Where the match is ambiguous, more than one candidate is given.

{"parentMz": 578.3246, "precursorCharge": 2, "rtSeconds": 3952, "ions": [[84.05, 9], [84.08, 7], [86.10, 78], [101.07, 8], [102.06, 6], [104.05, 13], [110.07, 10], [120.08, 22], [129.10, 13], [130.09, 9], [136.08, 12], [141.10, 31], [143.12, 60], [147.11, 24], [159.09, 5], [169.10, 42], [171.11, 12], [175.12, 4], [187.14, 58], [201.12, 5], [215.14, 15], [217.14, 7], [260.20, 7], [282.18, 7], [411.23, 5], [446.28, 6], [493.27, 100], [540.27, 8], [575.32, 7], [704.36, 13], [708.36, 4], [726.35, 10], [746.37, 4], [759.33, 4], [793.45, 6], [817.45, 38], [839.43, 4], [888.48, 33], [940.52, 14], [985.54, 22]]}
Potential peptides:
* GIPALEEWLK (almost certain, 99%)
PTMs: none | Error: +0.9 ppm | Bonds covered: 8 of 9 | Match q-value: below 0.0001 | Protein: Molybdopterin adenylyltransferase (GPY51_23850, A0A6L9JVH2) | Residues: 24-33 | Stretches of unproven order: G1-I2
Peak labels:
y1 147.11
y2 260.20
y3 446.28
y4 575.32
y5 704.36
y6 817.45
y7 888.48
y8 985.54
y8^2+ 493.27
b2 171.11
y1-H2O 129.10
y1-NH3 130.09
a2 143.12
internal-PA-CO 141.10
internal-PA 169.10
internal-IPA 282.18
internal-PALE 411.23
internal-PALEE 540.27
internal-PALEEW 726.35
immonium E-H2O 84.05
immonium K-NH3 84.08
immonium L/I 86.10
immonium E 102.06
immonium W 159.09

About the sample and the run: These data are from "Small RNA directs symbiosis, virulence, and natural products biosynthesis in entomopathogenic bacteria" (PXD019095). Sample origin: Photorhabdus laumondii. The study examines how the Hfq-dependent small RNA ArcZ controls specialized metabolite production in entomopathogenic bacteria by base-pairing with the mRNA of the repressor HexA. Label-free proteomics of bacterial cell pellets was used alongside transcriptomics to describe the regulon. The protease used was trypsin. Spectra from Q Exactive.